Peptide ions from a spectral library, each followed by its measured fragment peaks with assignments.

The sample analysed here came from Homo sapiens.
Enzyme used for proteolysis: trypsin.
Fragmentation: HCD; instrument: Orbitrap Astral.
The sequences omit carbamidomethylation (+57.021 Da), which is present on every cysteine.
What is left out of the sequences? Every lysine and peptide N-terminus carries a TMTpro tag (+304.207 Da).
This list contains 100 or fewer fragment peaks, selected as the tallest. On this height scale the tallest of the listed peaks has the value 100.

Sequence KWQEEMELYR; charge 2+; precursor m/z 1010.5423
112.086: 12 "R-NH3 immonium"
136.076: 19 "Y immonium"
138.054: 100
168.066: 40
175.119: 30 "y1"
186.077: 11
204.087: 73
219.148: 9
222.156: 11
230.169: 32
250.119: 14
366.138: 16
412.188: 9 "y6-NH3++"
423.233: 13
434.237: 11 "y3-NH3"
437.195: 13
437.252: 9
451.266: 32 "y3"
465.243: 20
467.187: 12
467.269: 15
470.818: 12
471.252: 11
503.231: 10
554.256: 13
600.936: 9
609.395: 9
641.378: 9
706.393: 13
709.530: 9 "a1"
711.347: 19 "y5"
720.299: 12
737.517: 49 "b1"
752.427: 11
760.691: 12
777.420: 32
785.415: 67 "b7++"
788.365: 9
791.363: 11
825.011: 15
832.948: 13 "b8-H2O++"
840.386: 31 "y6"
841.959: 23 "b8++"
843.502: 19
848.480: 12
859.966: 17
880.963: 11
891.491: 34
892.478: 12
896.477: 34
902.470: 10
905.971: 9
924.473: 26
930.379: 9
930.969: 9
938.431: 11
940.620: 9
946.508: 14
948.466: 11
957.448: 19
959.465: 16
969.442: 34 "y7"
977.492: 11
978.059: 11
978.504: 38
979.910: 26
980.060: 15
980.527: 27
988.521: 21
993.494: 25
995.574: 21
1004.407: 9
1045.294: 9
1051.650: 10 "b3"
1059.546: 11
1060.056: 32
1069.067: 11
1097.496: 10 "y8"
1114.974: 19
1140.591: 24
1228.638: 14
1245.686: 11
1263.629: 14
1283.586: 15 "y9"
1288.783: 9
1292.637: 9
1293.689: 10
1296.692: 12
1309.779: 11
1332.167: 9
1388.719: 21
1434.372: 24
1449.669: 11
1473.733: 14
1507.713: 12
1520.762: 16
1556.738: 9
1629.788: 12
1863.983: 16
1958.936: 9
How sure: 0.99